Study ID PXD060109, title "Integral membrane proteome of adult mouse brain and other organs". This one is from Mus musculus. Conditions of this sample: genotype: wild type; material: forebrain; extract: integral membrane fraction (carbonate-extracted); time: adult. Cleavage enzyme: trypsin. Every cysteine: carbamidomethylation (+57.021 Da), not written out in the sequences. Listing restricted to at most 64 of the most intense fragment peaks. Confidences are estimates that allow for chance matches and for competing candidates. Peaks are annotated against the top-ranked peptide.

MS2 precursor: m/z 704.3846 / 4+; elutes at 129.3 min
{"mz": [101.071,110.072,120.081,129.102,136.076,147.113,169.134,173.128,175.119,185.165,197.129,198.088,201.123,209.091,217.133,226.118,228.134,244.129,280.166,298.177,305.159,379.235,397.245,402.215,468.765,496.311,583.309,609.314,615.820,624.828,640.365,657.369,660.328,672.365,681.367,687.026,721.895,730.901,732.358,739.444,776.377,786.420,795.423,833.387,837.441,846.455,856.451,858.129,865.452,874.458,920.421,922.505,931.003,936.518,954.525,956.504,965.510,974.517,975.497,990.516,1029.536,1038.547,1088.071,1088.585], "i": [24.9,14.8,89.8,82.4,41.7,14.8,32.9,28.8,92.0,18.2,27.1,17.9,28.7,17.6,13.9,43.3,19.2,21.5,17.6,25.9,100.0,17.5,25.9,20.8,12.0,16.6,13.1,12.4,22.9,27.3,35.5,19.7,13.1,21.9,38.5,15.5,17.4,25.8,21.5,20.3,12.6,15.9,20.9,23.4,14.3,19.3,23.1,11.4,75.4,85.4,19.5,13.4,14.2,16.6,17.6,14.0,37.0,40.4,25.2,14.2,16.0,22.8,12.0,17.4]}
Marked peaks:
y1: 175.119
y4: 609.314
y4(2+): 305.159
y10(2+): 624.828
y11(2+): 681.367
y12(2+): 730.901
y13(2+): 795.423
y15(2+): 874.458
y15(3+): 583.309
y16(2+): 931.003
y17(2+): 974.517
y18(2+): 1038.547
y19(2+): 1088.071
b2: 244.129
b6: 640.365
b9: 954.525
y10-H2O(2+): 615.820
y11-H2O(2+): 672.365
y12-H2O(2+): 721.895
y13-H2O(2+): 786.420
y14-NH3(2+): 837.441
y15-H2O(2+): 865.452
y17-H2O(2+): 965.510
y18-H2O(2+): 1029.536
b2-H2O: 226.118
b9-H2O: 936.518
b9-H2O(2+): 468.765
int(PV-CO): 169.134
int(VT-CO): 173.128
int(PV): 197.129
int(VT): 201.123
int(VQ): 228.134
int(PVT-H2O): 280.166
int(PVT): 298.177
int(PVTV): 397.245
int(PVTVV): 496.311
imm(Q): 101.071
imm(Y): 136.076
Assignment: DKPVTVVQSIGTEVIGTLRPDYRDR
Chance of being right: 99%
Modified residues: none
Formula: C122H204N36O40
Precursor mass error: +2.0 ppm
Intensity explained: 66%
Backbone bonds with an ion: 12 of 24
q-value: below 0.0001
Protein's organism: Mus musculus
Observed mass: 2813.509 Da